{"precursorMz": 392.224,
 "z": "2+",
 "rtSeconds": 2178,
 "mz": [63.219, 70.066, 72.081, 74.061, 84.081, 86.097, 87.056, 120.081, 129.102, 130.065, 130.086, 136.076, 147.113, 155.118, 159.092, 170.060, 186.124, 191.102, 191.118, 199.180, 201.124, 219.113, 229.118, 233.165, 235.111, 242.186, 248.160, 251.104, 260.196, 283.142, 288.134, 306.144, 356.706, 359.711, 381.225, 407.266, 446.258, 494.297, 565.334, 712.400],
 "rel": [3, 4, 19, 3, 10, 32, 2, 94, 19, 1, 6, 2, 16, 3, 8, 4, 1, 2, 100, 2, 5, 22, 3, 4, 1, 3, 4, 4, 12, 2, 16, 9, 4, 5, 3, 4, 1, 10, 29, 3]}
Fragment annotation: 147.113 y1; 260.196 y2; 407.266 y3; 494.297 y4; 565.334 y5; 712.400 y6; 356.706 y6(2+); 219.113 b2; 129.102 y1-H2O; 130.086 y1-NH3; 242.186 y2-H2O; 191.118 a2; 288.134 int(FAS-H2O); 306.144 int(FAS); 84.081 Imm-K-NH3; 86.097 Imm-L/I; 120.081 Imm-F
Top hit: AFASFLK
Est. probability: 99%
Elemental formula: C39H58N8O9
Theoretical neutral mass: 782.4327 Da
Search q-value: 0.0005
Taxon: Psylliodes chrysocephalus
Residues whose order the peaks leave open: none

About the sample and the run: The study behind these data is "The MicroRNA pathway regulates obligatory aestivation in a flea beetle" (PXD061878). The analysed material came from Psylliodes chrysocephalus. The digesting enzyme was trypsin. Which instrument and fragmentation? Q Exactive and HCD.